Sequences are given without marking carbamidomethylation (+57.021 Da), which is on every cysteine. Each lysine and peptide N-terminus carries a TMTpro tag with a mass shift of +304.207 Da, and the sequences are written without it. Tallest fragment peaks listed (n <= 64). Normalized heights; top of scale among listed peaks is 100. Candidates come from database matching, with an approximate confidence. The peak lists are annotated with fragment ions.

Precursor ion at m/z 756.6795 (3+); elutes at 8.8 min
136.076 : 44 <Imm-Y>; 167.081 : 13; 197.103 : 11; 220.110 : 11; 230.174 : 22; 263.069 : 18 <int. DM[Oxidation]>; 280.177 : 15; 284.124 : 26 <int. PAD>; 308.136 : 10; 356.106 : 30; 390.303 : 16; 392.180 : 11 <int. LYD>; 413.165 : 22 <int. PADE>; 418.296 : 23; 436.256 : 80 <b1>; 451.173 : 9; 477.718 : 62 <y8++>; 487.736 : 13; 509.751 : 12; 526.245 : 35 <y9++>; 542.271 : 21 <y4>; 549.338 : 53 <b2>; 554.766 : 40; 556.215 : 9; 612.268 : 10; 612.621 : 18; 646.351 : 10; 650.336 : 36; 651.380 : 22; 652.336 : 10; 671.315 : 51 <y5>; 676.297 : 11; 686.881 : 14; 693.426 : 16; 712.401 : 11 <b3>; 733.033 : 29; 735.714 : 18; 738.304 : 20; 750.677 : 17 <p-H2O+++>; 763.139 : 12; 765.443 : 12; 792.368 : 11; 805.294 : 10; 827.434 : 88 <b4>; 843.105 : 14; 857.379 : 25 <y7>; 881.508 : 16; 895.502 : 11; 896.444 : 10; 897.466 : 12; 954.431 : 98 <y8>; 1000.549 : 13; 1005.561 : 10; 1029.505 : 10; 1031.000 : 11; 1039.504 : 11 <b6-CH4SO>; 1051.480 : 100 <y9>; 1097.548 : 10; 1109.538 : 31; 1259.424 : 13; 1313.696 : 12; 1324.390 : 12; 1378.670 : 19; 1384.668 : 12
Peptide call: MLYDM[Oxidation]ENPPADEYFGR [firm]
Elemental formula: C94[13C]7H147N21[15N]2O32S2 | Calculated monoisotopic mass: 2267.0199 Da | Precursor error: -1.4 ppm | Explained intensity: 52% | Protein match: Lipoma-preferred partner (LPP, Q93052) | Position in protein: 400-415 | Species: Homo sapiens | Residues whose order the peaks leave open: M5-N7, A10-D11, Y13-R16

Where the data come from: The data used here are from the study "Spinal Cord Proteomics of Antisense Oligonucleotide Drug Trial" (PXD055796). The sample comes from Homo sapiens. Sample details: run type: fraction series; material: spinal cord tissue; extract: high-pH reversed-phase peptide fraction; fraction: 60. Digestion protease: trypsin. MS2 spectra: HCD, acquired on Orbitrap Astral.